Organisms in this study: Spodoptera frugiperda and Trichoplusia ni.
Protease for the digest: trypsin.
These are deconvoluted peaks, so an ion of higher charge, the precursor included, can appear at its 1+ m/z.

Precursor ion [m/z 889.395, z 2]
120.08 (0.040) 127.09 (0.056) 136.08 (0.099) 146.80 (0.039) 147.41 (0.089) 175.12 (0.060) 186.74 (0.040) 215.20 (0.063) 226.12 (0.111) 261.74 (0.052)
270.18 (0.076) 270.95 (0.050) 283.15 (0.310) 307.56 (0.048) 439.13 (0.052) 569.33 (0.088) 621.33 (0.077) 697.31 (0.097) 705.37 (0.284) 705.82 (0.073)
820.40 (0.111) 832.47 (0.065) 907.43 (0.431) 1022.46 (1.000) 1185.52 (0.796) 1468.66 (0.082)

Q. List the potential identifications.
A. YFGPQYN[+0.9840]SDGSVTWR, probability 0.99

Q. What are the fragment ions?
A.
- 120.08: imm. F
- 136.08: imm. Y
- 175.12: y1
- 226.12: int. PQ
- 283.15: a2
- 697.31: y12-NH3^2+
- 705.37: y6
- 705.82: y12^2+
- 820.40: y7
- 907.43: y8
- 1022.46: y9
- 1185.52: y10

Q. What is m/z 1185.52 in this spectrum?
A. m/z 1185.52, ion y10, the last 10 residues (YNSDGSVTWR), charge 1+.

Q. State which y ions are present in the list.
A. y1, y6, y7, y8, y9, y10 and y12.

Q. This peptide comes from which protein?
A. 1,4-alpha-glucan branching enzyme (LOC113508887, A0A7E5X3P3, Trichoplusia ni), residues 65 to 79.